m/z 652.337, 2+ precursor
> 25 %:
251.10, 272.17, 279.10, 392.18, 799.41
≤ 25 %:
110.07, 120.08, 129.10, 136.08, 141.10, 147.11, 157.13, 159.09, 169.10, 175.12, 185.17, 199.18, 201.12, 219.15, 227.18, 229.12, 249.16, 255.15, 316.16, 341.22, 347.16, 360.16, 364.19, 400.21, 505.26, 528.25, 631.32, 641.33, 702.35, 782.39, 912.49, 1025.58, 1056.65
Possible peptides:
1. DYIIPAPFDPR (0.60)
2. DYLIPAPFDPR (0.35)
Precursor neutral mass: 1302.659 Da
Ions assigned for the leading candidate: 175.12 = y1, 272.17 = y2, 631.32 = y5, 316.16 = y5++, 702.35 = y6, 799.41 = y7, 400.21 = y7++, 912.49 = y8, 1025.58 = y9, 279.10 = b2, 392.18 = b3, 505.26 = b4, 255.15 = y2-NH3, 782.39 = y7-NH3, 251.10 = a2, 364.19 = a3, 141.10 = int. PA-CO, 169.10 = int. PA, 199.18 = int. II-CO, 227.18 = int. II, 360.16 = int. PFD, 528.25 = int. PAPFD, 120.08 = Imm-F, 136.08 = Imm-Y

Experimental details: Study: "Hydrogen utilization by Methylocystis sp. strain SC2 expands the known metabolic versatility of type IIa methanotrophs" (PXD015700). The sample material stems from Methylocystis hydrogenophila. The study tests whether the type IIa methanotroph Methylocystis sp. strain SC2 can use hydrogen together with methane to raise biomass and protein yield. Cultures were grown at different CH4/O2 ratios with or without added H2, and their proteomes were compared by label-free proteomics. The sample: strain: SC2; material: cells. The digesting enzyme was trypsin. The data come from Q Exactive.